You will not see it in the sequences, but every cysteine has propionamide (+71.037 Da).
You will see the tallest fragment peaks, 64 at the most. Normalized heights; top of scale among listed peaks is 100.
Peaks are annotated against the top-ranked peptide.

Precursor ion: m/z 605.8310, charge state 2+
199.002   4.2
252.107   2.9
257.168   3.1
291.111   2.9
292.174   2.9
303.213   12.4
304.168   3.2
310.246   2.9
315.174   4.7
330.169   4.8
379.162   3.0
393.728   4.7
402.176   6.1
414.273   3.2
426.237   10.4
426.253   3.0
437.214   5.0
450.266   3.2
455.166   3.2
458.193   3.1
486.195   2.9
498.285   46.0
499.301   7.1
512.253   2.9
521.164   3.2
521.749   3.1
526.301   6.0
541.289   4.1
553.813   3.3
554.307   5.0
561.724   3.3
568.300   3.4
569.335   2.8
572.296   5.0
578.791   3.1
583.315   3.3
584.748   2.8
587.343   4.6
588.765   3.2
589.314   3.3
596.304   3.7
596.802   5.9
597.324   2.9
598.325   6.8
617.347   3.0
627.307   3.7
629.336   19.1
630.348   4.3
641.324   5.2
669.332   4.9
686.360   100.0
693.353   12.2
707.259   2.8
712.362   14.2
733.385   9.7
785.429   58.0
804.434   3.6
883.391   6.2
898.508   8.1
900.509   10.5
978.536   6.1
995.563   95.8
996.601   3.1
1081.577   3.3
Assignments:
* 303.213 = y2
* 629.336 = y5
* 315.174 = y5(2+)
* 686.360 = y6
* 785.429 = y7
* 898.508 = y8
* 995.563 = y9
* 498.285 = y9(2+)
* 426.237 = b4
* 669.332 = y6-NH3
* 978.536 = y9-NH3
* 597.324 = parent-NH3(2+)
Peptide: SQPLVGPNDKR
Estimated confidence: 99%
Modified residues: none | Backbone bonds with an ion: 6 of 10 | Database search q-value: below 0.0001 | Protein: Phosphatidylinositol-3-phosphate phosphatase MTMR1 (MTMR1, Q13613) | Residues: 306-316 | Taxon: Homo sapiens | Observed mass: 1209.647 Da | Specificity: one end was not made by the enzyme | Residues whose order the peaks leave open: S1-Q2, P7-D9, K10-R11

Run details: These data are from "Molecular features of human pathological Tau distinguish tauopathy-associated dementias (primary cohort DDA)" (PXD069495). The sample material stems from Homo sapiens. Conditions of this sample: material: cerebral cortex; clinical group: Alzheimer disease; extract: sarkosyl-insoluble fraction. Proteins were subjected to digestion with trypsin. Tandem mass spectra were obtained on timsTOF Pro.